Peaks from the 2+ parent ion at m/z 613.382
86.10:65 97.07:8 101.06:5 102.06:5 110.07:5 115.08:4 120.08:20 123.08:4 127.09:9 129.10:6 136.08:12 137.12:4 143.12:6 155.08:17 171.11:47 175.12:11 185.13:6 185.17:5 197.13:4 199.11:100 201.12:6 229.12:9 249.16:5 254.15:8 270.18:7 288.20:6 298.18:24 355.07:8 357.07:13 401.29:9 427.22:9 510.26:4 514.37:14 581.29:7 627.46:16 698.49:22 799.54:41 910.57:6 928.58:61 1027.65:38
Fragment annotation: {"86.10": "L/I immonium", "102.06": "E immonium", "171.11": "a2", "175.12": "y1", "185.13": "int(AI)", "199.11": "b2", "201.12": "int(VE-CO)", "229.12": "int(VE)", "270.18": "a3", "288.20": "y2", "298.18": "b3", "401.29": "y3", "427.22": "b4", "510.26": "b5-H2O", "514.37": "y4", "581.29": "b6-H2O", "627.46": "y5", "698.49": "y6", "799.54": "y7", "910.57": "y8-H2O", "928.58": "y8", "1027.65": "y9"}
Possible peptides:
1) (+26.02)-TAVETAILLLR [fair]

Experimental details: Sample from Drosophila melanogaster. Recorded for this sample: strain: S2R+; material: cells; silac mix: Hakai knockdown (heavy) vs lacZ control knockdown (light), forward. Digestion enzyme: trypsin. The peptide ions were fragmented by HCD; the mass spectrometer was Q Exactive Plus.